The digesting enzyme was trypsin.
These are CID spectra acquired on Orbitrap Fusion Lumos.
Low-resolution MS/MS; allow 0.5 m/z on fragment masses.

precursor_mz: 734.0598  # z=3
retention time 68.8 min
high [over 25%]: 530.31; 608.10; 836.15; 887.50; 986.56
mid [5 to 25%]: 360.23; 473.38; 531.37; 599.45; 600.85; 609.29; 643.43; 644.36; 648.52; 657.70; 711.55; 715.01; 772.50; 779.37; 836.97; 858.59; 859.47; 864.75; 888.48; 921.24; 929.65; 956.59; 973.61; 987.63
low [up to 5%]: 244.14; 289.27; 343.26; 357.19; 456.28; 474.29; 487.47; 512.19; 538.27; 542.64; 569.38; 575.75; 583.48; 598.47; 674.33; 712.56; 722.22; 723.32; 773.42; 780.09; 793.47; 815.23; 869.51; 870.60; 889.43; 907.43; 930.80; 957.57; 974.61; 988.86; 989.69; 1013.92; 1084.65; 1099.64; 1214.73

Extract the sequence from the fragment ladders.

Since the precursor at m/z 734.0598 has charge 3+, its neutral mass is 2199.158 Da.

Start at 19.018 (water plus a proton) and follow the y series from the C-terminus:
y2 289.27: +270.25 = possibly N + R (order not shown)
y3 360.23: +70.96 = A
y4 473.38: +113.15 = L/I
y5 530.31: +56.93 = G
y6 643.43: +113.12 = L/I
y7 772.50: +129.07 = E
y8 887.50: +115.00 = D
y9 986.56: +99.06 = V
y10 1099.64: +113.08 = L/I
Delta (MH+ - last y): 1100.52 = an unread stretch

For the b series, read from the N-terminus and start from a proton (1.007):
b? 598.47: +597.46 = an unread stretch
b? 711.55: +113.08 = L/I
b? 858.59: +147.04 = F
b? 973.61: +115.02 = D
b? 1214.73: +241.12 = possibly K/Q + L/I (order not shown)

Given the precursor mass, the b ion at 973.61 and the y ion at 1099.64 break bonds that are 127.92 apart: K/Q

These steps get as far as {597.46}LFD(K/Q)LVDELGLA{270.25}, leaving the gaps open. Any L could be I.

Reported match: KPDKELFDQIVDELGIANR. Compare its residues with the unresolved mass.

KPDKE weighs 597.312, for the gap of 597.46.
NR weighs 270.144, for the gap of 270.25.
Calculated mass 2199.154 Da; observed 2199.158 Da.

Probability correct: 99%
Ion assignments:
- y2, 289.27
- y3, 360.23
- y4, 473.38
- y5, 530.31
- y6, 643.43
- y7, 772.50
- y8, 887.50
- y9, 986.56
- y10, 1099.64
- b5, 598.47
- b6, 711.55
- b7, 858.59
- b8, 973.61
- b10, 1214.73
- b10++, 608.10
- b11++, 657.70
- b12++, 715.01
- b13++, 779.37
- b14++, 836.15
- b15++, 864.75
- b16++, 921.24
- y3-NH3, 343.26
- y4-NH3, 456.28
- y8-H2O, 869.51
- y4 iso1, 474.29
- y5 iso1, 531.37
- y6 iso1, 644.36
- b6 iso1, 712.56
- y7 iso1, 773.42
- b7 iso1, 859.47
- y8 iso1, 888.48
- b8 iso1, 974.61
- y9 iso1, 987.63